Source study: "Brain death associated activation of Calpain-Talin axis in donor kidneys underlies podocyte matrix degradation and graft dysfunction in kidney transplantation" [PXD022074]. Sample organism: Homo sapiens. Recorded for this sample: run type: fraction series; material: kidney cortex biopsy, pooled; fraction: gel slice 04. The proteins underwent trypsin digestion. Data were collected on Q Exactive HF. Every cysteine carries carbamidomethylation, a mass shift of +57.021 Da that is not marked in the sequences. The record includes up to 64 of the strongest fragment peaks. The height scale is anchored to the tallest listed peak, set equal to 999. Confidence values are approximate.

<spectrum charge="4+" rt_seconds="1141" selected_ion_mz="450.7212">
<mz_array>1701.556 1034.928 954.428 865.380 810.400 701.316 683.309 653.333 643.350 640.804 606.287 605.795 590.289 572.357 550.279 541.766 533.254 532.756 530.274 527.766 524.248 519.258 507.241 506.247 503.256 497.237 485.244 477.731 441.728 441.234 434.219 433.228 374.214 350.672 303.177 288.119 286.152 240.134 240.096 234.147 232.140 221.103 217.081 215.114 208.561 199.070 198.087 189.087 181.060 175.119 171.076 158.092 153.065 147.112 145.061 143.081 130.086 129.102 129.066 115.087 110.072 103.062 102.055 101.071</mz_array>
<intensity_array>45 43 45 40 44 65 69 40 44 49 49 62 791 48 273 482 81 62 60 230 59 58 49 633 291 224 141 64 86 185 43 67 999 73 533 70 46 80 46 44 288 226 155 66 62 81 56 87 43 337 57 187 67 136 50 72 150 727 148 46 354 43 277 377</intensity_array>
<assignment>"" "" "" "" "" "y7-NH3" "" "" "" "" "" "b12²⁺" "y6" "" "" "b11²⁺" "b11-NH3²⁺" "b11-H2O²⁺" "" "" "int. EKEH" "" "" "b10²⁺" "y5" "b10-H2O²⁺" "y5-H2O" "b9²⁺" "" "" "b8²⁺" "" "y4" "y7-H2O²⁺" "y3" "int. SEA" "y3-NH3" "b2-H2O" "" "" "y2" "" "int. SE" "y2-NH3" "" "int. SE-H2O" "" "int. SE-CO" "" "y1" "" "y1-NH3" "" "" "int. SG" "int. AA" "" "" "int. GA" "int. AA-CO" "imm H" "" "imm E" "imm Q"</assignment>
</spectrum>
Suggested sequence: KEKEHASGSGAQSEAAGR (secure)
Modifications: none; Monoisotopic mass: 1798.8558 Da; Mass error: -0.1 ppm; Matched intensity: 70%; Bonds covered: 10 of 17; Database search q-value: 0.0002; From protein: Nuclear mitotic apparatus protein 1 (NUMA1, Q14980); Protein's organism: Homo sapiens; Measured neutral mass: 1798.856 Da; Order taken from the database: K1-G8